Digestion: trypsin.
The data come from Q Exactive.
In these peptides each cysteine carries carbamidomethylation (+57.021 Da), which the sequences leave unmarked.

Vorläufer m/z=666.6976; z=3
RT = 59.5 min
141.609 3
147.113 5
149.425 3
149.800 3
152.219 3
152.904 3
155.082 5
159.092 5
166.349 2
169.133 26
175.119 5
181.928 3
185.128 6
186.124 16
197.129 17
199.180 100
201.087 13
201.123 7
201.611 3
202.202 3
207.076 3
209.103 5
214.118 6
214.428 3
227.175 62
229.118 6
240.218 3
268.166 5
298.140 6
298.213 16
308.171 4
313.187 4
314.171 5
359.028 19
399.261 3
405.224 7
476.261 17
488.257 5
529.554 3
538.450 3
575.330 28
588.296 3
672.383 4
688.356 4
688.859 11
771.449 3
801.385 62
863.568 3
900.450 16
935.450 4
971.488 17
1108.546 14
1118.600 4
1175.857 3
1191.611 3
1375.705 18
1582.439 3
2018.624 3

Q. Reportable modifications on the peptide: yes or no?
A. None to report.

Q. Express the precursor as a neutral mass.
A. 1997.071 Da, which is the difference m/z − 1.00728 multiplied by 3.

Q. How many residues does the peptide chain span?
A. Length: 19 residues.

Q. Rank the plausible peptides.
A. {"LLAEPVPGIHAVPSEQNAR": "99%"}

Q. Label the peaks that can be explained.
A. 155.082 (internal-PG); 169.133 (internal-PV-CO); 175.119 (y1); 185.128 (internal-LA); 197.129 (internal-PV); 199.180 (a2); 201.087 (internal-AE); 209.103 (internal-HA); 227.175 (b2); 268.166 (internal-PGI); 298.140 (internal-AEP); 298.213 (b3); 308.171 (internal-GIH); 314.171 (internal-LAE); 405.224 (internal-PGIH); 476.261 (internal-PGIHA); 488.257 (y4); 575.330 (internal-PGIHAV); 688.356 (y13++); 801.385 (y7); 900.450 (y8); 971.488 (y9); 1108.546 (y10); 1375.705 (y13)